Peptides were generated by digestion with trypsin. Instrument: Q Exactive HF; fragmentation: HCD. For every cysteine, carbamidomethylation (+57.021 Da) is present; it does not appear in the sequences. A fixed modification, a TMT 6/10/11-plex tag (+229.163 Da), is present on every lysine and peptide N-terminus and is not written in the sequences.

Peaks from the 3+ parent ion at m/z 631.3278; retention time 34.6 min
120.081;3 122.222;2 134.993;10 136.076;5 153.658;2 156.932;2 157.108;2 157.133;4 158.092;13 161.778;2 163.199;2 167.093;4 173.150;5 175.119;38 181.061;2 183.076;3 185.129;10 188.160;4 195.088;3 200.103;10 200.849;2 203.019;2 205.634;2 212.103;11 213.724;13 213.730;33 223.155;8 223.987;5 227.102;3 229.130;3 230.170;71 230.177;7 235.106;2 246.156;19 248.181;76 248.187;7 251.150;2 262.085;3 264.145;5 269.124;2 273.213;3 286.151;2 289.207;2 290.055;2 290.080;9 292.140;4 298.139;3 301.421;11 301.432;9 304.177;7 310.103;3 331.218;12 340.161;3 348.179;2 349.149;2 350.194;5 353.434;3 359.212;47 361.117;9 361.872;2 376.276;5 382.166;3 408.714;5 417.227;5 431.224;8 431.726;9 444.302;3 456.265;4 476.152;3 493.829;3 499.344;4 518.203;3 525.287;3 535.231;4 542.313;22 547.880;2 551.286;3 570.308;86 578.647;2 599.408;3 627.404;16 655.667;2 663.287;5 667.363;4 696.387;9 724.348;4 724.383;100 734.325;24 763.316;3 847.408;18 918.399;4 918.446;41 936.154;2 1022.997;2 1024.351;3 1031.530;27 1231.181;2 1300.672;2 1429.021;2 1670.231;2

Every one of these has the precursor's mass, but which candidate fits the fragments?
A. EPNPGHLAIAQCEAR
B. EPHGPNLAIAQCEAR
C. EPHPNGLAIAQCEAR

EPNPGHLAIAQCEAR, listed as A.

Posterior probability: 99%
Explained peaks:
| m/z | ion |
|---|---|
| 175.119 | y1 |
| 246.156 | y2 |
| 535.231 | y4 |
| 663.287 | y5 |
| 734.325 | y6 |
| 847.408 | y7 |
| 918.446 | y8 |
| 1031.530 | y9 |
| 359.212 | b1 |
| 456.265 | b2 |
| 570.308 | b3 |
| 667.363 | b4 |
| 724.383 | b5 |
| 431.224 | b6++ |
| 157.108 | y1-H2O |
| 158.092 | y1-NH3 |
| 229.130 | y2-NH3 |
| 518.203 | y4-NH3 |
| 331.218 | a1 |
| 542.313 | a3 |
| 696.387 | a5 |
| 157.133 | internal-LA-CO |
| 167.093 | internal-GH-CO |
| 185.129 | internal-LA |
| 195.088 | internal-GH |
| 200.103 | internal-AQ |
| 212.103 | internal-PN |
| 223.155 | internal-HL-CO |
| 251.150 | internal-HL |
| 262.085 | internal-CE-CO |
| 269.124 | internal-NPG |
| 290.080 | internal-CE |
| 292.140 | internal-PGH |
| 361.117 | internal-CEA |
| 230.170 | cleaved tag |
| 431.726 | b6++ isotope |